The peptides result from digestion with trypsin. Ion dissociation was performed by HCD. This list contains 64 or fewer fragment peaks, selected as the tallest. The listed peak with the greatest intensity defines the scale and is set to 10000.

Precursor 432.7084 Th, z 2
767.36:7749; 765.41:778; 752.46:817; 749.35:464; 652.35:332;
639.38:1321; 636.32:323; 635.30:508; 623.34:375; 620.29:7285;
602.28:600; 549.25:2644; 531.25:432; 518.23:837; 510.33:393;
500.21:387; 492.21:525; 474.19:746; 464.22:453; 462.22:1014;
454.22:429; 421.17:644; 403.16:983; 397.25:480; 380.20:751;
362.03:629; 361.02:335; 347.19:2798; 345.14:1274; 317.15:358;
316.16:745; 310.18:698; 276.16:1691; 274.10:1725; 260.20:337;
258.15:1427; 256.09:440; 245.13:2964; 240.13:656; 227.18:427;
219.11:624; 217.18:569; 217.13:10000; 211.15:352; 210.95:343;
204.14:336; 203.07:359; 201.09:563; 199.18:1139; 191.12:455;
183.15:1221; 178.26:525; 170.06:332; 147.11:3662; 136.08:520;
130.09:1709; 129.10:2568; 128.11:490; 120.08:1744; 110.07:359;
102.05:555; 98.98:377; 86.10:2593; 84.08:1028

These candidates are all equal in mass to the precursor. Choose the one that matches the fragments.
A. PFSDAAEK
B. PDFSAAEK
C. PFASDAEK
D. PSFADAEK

Which one? C, PFASDAEK.

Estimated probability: 0.99
Ion assignments:
mz,ion
147.11,y1
276.16,y2
347.19,y3
462.22,y4
549.25,y5
620.29,y6
767.36,y7
245.13,b2
316.16,b3
518.23,b5
129.10,y1-H2O
130.09,y1-NH3
258.15,y2-H2O
531.25,y5-H2O
602.28,y6-H2O
749.35,y7-H2O
500.21,b5-H2O
217.13,a2
191.12,int FA-CO
201.09,int AE
203.07,int SD
219.11,int FA
256.09,int ASD-H2O
274.10,int ASD
345.14,int ASDA
421.17,int FASD
84.08,K-NH3 immonium
102.05,E immonium
120.08,F immonium